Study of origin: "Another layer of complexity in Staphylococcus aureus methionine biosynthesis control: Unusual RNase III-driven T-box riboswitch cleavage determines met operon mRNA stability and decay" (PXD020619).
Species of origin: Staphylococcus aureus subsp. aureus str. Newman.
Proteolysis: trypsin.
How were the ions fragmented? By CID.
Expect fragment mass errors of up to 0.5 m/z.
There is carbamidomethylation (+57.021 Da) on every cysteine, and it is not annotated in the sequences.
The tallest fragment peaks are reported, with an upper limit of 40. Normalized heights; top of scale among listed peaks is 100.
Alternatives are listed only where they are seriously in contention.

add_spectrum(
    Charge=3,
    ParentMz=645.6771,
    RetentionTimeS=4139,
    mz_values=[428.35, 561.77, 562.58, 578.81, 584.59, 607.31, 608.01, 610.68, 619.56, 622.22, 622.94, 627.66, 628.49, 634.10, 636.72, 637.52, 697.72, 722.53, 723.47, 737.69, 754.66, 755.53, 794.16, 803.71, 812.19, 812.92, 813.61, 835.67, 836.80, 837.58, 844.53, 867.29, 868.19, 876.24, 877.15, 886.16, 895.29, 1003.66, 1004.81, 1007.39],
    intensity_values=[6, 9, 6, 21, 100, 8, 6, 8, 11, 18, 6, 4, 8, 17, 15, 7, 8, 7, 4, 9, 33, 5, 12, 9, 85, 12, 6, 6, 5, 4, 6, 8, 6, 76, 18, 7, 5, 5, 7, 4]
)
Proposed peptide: ALKDNGVDREDLFITTK, probability 99%
Modified residues: none; Calculated mass: 1934.0109 Da; Precursor error: -0.7 ppm; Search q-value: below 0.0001; Taxon: Staphylococcus aureus; Measured neutral mass: 1934.009 Da
Fragment ions:
- y6, 722.53
- y9^2, 561.77
- y10^2, 619.56
- y12^2, 697.72
- y13^2, 754.66
- y14^2, 812.19
- y15^2, 876.24
- y15^3, 584.59
- y16^3, 622.22
- b4, 428.35
- b8, 813.61
- b11^2, 607.31
- b13^2, 737.69
- b14^2, 794.16
- b15^2, 844.53
- y15-18^2 or y15-17^2, 867.29